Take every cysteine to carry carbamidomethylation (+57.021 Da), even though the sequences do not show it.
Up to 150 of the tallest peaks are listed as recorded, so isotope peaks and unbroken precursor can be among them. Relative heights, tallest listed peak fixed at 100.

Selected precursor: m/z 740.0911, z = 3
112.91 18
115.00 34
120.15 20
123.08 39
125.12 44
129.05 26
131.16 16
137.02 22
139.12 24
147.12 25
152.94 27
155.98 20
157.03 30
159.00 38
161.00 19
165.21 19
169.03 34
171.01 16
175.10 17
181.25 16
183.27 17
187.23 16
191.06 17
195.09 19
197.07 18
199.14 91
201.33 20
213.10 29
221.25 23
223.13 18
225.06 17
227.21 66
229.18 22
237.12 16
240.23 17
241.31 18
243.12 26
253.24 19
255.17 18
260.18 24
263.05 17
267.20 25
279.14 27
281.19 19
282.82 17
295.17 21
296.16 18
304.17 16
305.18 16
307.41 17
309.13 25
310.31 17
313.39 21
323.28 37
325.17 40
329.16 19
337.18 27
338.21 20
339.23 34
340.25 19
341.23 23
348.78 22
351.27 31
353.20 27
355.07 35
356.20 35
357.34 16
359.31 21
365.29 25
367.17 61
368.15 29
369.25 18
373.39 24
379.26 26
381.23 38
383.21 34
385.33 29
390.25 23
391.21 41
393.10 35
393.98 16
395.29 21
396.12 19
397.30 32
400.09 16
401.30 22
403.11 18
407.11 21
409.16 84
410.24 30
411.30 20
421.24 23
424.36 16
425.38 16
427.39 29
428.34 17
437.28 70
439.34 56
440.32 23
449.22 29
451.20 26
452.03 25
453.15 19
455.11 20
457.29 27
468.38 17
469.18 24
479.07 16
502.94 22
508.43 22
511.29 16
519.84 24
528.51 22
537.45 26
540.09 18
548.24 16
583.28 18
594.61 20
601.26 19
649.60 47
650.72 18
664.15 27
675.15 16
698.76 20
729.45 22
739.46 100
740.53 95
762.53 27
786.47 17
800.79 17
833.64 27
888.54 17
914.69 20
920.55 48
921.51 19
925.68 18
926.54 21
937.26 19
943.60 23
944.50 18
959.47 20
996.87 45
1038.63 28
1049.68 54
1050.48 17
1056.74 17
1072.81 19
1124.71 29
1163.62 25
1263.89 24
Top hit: IITEKEQITIESALFELLK (prob. 99%)
Mods: none
Formula: C102H172N22O32
Precursor mass error: +0.3 ppm
Share of listed intensity explained: 17%
Cleavages seen: 12 of 18
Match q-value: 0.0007
Observed mass: 2217.251 Da
Residues the ladder does not order: T3-E4, K5-I8, F15-E16
Assignments:
120.15 → imm(F)
147.12 → y1
199.14 → a2
227.21 → b2
260.18 → y2
373.39 → y3
439.34 → b4-H2O
440.32 → b4-H2O M+1
457.29 → b4
649.60 → y5
650.72 → y5 M+1
762.53 → y6
833.64 → y7
920.55 → y8
921.51 → y8 M+1
996.87 → y17^2+
1049.68 → y9
1056.74 → b9
1263.89 → y11

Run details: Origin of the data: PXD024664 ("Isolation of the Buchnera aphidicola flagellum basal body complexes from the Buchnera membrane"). Species: Buchnera aphidicola str. APS (Acyrthosiphon pisum). Tests a procedure to isolate flagellum basal body complexes from the membrane of the aphid endosymbiont Buchnera aphidicola. Samples were taken at five successive purification steps (lysate, pH 10, first spin, third spin, final pellet) and analysed by proteomics to follow the enrichment of flagellum-related proteins. Sample conditions: strain: APS (symbiont of Acyrthosiphon pisum); material: Buchnera cells isolated from pea aphids; host: Acyrthosiphon pisum line LSR1, 4th instar. Enzyme used for proteolysis: trypsin. Run on Orbitrap Fusion. Fragment tolerance: 0.5 m/z.